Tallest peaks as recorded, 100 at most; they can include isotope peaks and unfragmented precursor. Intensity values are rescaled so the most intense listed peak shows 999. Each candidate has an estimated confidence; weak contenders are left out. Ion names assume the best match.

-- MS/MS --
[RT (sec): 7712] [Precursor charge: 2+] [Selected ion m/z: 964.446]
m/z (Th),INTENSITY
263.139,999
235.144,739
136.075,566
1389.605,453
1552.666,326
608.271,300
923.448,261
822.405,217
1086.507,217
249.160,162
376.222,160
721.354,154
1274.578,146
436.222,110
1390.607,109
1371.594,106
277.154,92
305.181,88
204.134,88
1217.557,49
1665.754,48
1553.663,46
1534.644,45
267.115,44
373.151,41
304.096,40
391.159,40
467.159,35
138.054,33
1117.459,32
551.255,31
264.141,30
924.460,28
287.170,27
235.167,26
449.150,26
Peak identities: 204.134 [y(2) +GK], 305.181 [y(3) +T], 436.222 [y(4) +M], 551.255 [y(5) +D], 608.271 [y(6) +G], 721.354 [y(7) +L], 822.405 [y(8) +T], 923.448 [y(9) +T], 1086.507 [y(10) +Y], 1217.557 [y(11) +M], 1274.578 [y(12) +G], 1389.605 [y(13) +N[Deamidated]], 1552.666 [y(14) +Y], 1665.754 [y(15) +I], 263.139 [b(2) +VY], 376.222 [b(3) +I], 287.170 [y(3)-H2O], 1371.594 [y(13)-H2O], 1534.644 [y(14)-H2O], 235.144 [a(2)], 249.160 [internal YI-CO], 277.154 [internal YI], 304.096 [internal N[Deamidated]GM], 467.159 [internal YN[Deamidated]GM], 136.075 [immonium Y], 264.141 [b(2) isotope], 1390.607 [y(13) isotope], 1553.663 [y(14) isotope]
First choice: VYIYN[Deamidated]GMYTTLGDMTGK
P(correct): 0.99
Elemental formula: C86H130N18O28S2 | Intensity explained: 95% | Bond coverage: 14 of 16 | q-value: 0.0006

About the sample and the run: Cleaved with trypsin. Instrument used: Q Exactive Plus.